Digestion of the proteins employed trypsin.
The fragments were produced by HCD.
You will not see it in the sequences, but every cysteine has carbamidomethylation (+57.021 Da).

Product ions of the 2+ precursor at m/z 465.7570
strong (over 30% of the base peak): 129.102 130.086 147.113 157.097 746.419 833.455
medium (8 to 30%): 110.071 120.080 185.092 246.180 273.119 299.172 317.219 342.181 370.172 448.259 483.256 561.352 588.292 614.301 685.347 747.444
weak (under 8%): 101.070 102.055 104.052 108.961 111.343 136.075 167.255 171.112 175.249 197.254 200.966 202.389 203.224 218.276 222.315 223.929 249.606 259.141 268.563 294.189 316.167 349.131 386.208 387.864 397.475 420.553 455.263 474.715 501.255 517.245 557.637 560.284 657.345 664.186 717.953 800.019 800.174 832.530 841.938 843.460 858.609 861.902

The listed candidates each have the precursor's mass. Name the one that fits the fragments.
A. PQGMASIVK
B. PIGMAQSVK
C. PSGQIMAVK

PSGQIMAVK, labeled C. b and y ions with a match: 4 for A, 4 for B and 10 for C.

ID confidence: firm
Assignments:
m/z 101.070: imm(Q)
m/z 104.052: imm(M)
m/z 129.102: y1-H2O+
m/z 130.086: y1-NH3+
m/z 147.113: y1+
m/z 157.097: a2+
m/z 171.112: internal AV
m/z 185.092: b2+
m/z 246.180: y2+
m/z 273.119: internal SGQ
m/z 299.172: internal GQI
m/z 316.167: internal IMA
m/z 317.219: y3+
m/z 370.172: b4+
m/z 448.259: y4+
m/z 455.263: a5+
m/z 483.256: b5+
m/z 614.301: b6+
m/z 746.419: y7+
m/z 833.455: y8+